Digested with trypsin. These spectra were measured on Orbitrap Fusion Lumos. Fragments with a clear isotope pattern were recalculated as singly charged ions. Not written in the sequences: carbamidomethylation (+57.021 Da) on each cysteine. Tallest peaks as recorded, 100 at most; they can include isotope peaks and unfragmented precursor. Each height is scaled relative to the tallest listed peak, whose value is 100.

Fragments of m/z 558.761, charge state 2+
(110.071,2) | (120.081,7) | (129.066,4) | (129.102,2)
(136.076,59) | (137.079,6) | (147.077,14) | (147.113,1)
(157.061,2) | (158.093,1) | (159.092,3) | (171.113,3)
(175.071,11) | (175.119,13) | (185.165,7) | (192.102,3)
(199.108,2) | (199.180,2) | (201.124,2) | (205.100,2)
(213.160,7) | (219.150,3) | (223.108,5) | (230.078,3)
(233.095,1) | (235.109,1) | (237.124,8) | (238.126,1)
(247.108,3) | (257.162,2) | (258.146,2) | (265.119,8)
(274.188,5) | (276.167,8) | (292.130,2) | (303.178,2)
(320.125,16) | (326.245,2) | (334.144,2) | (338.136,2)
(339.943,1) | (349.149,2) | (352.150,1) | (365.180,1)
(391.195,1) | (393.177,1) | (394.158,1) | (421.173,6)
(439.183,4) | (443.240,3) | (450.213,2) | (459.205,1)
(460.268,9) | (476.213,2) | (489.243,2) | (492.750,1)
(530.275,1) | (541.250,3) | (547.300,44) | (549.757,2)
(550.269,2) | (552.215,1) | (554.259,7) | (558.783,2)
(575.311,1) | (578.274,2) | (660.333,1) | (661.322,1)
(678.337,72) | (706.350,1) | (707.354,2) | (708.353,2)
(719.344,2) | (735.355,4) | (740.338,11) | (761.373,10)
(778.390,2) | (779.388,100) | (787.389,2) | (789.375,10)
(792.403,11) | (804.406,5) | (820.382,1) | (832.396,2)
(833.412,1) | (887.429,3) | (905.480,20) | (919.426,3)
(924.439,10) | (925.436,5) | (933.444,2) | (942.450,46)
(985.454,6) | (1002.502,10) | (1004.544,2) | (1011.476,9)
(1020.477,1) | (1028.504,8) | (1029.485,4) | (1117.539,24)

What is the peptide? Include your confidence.
SSYTMSWVR
Probability: 99%
Other contenders: none

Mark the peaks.
immonium Y: 136.076
immonium Y M+1: 137.079
a2: 147.077
b2-18: 157.061
y1-17: 158.093
immonium W: 159.092
b2: 175.071
y1: 175.119
TM-28 internal: 205.100
TM internal: 233.095
YT-28 internal: 237.124
YT-28 internal M+1: 238.126
YT-18 internal: 247.108
y2-17: 257.162
YT internal: 265.119
y2: 274.188
b3-18: 320.125
b3: 338.136
SYT internal: 352.150
b4-18: 421.173
b4: 439.183
y3-17: 443.240
y3: 460.268
y4-17: 530.275
y4: 547.300
prec-18^2: 549.757
b5-18: 552.215
y5-18: 660.333
y5: 678.337
y6-18: 761.373
y6: 779.388
y7-18: 924.439
y7-18 M+1: 925.436
y7: 942.450
y8-18: 1011.476
y8: 1029.485

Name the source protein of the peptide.
Ig heavy chain V region 5-84 (P18525, Mus musculus), residues 49 to 57; the same sequence is also encoded elsewhere (other genes: 4).

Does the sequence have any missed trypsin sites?
Missed cleavages: none.

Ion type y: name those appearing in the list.
y1, y2, y3, y4, y5, y6, y7 and y8.